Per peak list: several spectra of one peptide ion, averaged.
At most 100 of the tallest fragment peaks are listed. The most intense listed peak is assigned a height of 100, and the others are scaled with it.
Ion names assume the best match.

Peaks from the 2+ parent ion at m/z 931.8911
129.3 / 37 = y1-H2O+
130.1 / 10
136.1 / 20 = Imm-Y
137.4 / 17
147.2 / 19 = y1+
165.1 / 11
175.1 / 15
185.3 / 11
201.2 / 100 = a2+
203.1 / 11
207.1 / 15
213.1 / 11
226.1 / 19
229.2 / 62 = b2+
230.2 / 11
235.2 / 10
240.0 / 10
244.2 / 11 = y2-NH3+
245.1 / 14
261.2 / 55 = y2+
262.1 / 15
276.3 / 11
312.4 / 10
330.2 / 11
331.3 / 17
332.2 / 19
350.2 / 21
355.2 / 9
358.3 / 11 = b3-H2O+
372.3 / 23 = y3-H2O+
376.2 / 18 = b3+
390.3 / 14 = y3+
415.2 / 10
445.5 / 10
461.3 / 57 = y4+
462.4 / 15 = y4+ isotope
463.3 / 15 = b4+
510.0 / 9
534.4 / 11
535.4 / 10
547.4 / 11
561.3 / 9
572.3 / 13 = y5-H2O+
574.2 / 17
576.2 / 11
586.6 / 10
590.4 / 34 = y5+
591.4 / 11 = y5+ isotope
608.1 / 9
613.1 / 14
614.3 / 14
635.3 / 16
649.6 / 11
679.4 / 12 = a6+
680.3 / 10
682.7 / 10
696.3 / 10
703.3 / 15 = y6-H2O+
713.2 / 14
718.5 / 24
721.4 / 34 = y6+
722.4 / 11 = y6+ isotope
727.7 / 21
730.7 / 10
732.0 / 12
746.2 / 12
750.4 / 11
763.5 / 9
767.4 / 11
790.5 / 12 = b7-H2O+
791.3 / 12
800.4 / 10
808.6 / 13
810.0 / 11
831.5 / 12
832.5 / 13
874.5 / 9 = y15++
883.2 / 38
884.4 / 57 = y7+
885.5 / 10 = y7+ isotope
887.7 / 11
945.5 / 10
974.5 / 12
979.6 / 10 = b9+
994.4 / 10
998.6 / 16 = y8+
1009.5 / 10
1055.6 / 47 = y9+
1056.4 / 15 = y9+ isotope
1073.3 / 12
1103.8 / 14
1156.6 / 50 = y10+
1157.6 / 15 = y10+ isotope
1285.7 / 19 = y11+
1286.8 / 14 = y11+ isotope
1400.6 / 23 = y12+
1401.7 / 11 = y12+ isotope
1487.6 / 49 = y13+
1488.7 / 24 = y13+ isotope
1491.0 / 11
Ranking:
1. DLFSDETGNYMEAENK (99%)
Intensity explained: 55%
Stretches of unproven order: none

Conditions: The biological source of the sample is Zea mays. The method of fragmentation was HCD. The fragment scans are low resolution (about ±0.5 m/z).